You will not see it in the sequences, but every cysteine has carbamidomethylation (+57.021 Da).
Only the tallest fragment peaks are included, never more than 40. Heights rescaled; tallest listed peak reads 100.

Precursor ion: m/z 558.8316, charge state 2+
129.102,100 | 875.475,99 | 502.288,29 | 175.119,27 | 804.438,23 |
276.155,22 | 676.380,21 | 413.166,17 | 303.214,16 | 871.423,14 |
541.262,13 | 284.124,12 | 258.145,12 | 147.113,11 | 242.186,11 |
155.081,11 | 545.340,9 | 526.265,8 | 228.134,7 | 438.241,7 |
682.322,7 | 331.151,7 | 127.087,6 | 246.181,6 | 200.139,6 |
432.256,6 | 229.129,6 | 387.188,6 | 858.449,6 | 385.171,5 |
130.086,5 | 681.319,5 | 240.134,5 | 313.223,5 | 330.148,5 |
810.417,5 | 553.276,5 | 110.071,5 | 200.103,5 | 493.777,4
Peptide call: LKAQMIEKR
Posterior probability: 99%
Theoretical neutral mass: 1115.6485 Da
Mass error: +0.1 ppm
Bond coverage: 8 of 8
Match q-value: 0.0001
Protein match: Spectrin alpha chain, non-erythrocytic 1 (SPTAN1, Q13813)
Protein's organism: Homo sapiens
Measured neutral mass: 1115.649 Da
Ions assigned:
- y7, 875.475
- y8^2+, 502.288
- y1, 175.119
- y6, 804.438
- y5, 676.380
- y2, 303.214
- int EK, 258.145
- b2, 242.186
- y4, 545.340
- y7^2+, 438.241
- int KA, 200.139
- y3, 432.256
- y7-NH3, 858.449
- int EK-H2O, 240.134
- b3, 313.223
- int AQ, 200.103
- y8-NH3^2+, 493.777

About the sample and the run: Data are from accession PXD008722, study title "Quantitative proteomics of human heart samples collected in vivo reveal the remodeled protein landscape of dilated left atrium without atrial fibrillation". The biological material was derived from Homo sapiens. Conditions of this sample: material: right atrium biopsy; clinical group: mitral valve regurgitation; fraction: 10. Digestion was done with trypsin. MS2 spectra: HCD, acquired on Q Exactive.